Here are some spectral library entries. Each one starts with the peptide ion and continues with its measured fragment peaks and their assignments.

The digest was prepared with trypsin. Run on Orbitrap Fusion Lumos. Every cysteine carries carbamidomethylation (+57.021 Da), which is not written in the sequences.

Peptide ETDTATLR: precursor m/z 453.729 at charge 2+
101.07/1
102.05/8 = a1
110.07/6
112.09/2 = immonium R-NH3
116.07/2
120.08/2
129.07/2
129.10/7
130.05/1
139.09/1
140.07/32
144.07/3
145.10/4 = internal TA-CO
153.07/1
154.05/2
155.08/2 = internal TA-H2O
156.11/2
157.11/1 = y1-H2O
158.08/10
158.09/3 = y1-NH3
159.11/2
167.08/7
167.10/1
168.07/2
171.08/10
171.15/3
173.09/4 = internal TA
173.13/1
175.12/44 = y1
178.21/2
183.15/2
185.09/33
187.14/4 = internal TL-CO
189.09/17 = internal TD-CO
195.06/2
195.08/33
199.07/10 = internal TD-H2O
199.18/1
201.12/3
203.10/13 = a2
211.11/1
213.09/20 = b2-H2O
215.14/4 = internal TL
217.08/17 = internal TD
225.12/1
227.17/2
229.12/1
231.10/4 = b2
238.12/2
242.11/1
256.13/2
270.11/3
271.18/11 = y2-NH3
272.16/4 = y5-H2O^2+
282.11/3
288.20/25 = y2
304.16/3
306.68/5
310.10/7
312.18/4
328.11/8 = b3-H2O
338.18/4
345.22/4
371.15/2
372.22/5 = y3-NH3
375.12/2
383.16/4
385.13/3
389.25/86 = y3
393.14/5
401.17/2
411.15/28
429.16/15 = b4-H2O
442.28/10 = y4-H2O
443.26/3 = y4-NH3
460.29/100 = y4
482.19/2
486.27/2
500.28/2
517.31/4
543.32/8 = y5-H2O
555.24/1
561.33/73 = y5
565.23/1
571.32/2
621.32/1
632.33/2
640.34/1
649.36/2
658.35/28 = y6-H2O
665.25/3
676.36/85 = y6
696.37/1
705.35/2
759.40/6 = y7-H2O
768.38/3
776.29/2
777.41/16 = y7
787.39/2
792.38/3
P(correct): 99%